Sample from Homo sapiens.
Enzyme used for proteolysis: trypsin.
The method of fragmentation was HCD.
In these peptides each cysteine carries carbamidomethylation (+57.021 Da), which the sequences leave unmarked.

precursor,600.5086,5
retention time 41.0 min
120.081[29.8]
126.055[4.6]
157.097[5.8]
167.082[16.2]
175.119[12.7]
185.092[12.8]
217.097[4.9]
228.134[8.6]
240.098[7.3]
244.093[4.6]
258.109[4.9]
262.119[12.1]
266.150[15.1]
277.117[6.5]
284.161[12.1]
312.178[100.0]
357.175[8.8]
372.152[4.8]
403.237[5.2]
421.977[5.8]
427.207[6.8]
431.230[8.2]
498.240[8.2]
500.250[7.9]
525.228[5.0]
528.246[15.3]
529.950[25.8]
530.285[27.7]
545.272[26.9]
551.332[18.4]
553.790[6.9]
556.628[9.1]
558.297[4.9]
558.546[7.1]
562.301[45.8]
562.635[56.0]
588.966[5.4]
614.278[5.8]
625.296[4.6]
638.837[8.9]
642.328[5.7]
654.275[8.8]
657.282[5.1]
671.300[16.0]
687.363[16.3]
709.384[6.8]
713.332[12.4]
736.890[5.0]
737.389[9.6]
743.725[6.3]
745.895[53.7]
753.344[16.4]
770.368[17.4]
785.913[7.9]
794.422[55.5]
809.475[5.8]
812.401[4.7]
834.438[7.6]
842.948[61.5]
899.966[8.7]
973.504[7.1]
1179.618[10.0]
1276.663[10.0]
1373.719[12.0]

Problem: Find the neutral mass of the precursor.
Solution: 2997.507 Da = 5 × (m/z − 1.00728).

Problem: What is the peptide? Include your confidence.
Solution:
#1 LNEQEGVPSVFNPPPSRPLQVNTADHR - confident

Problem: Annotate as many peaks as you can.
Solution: immonium F = 120.081 | GV internal = 157.097 | PS-H2O internal = 167.082 | y1 = 175.119 | PS internal = 185.092 | b2 = 228.134 | EQ-H2O internal = 240.098 | NE internal = 244.093 | EQ internal = 258.109 | FN internal = 262.119 | VPS-H2O internal = 266.150 | VPS internal = 284.161 | y2 = 312.178 | b3 = 357.175 | NEQ internal = 372.152 | y3 = 427.207 | PSVF internal = 431.230 | y4 = 498.240 | y14+++ = 529.950 | y14+++ isotope = 530.285 | PSVFN internal = 545.272 | PSRPL internal = 551.332 | y15+++ = 562.301 | y15+++ isotope = 562.635 | b5 = 614.278 | PSVFNP internal = 642.328 | b6-NH3 = 654.275 | b6 = 671.300 | y6 = 713.332 | y13-H2O++ = 736.890 | y13-NH3++ = 737.389 | y20+++ = 743.725 | y13++ = 745.895 | b7-NH3 = 753.344 | b7 = 770.368 | y14-NH3++ = 785.913 | y14++ = 794.422 | y7 = 812.401 | y15-NH3++ = 834.438 | y15++ = 842.948 | y16++ = 899.966

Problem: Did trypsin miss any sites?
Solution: It has none.

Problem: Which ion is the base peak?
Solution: m/z 312.178 is y2: the last 2 residues (HR), charge 1+.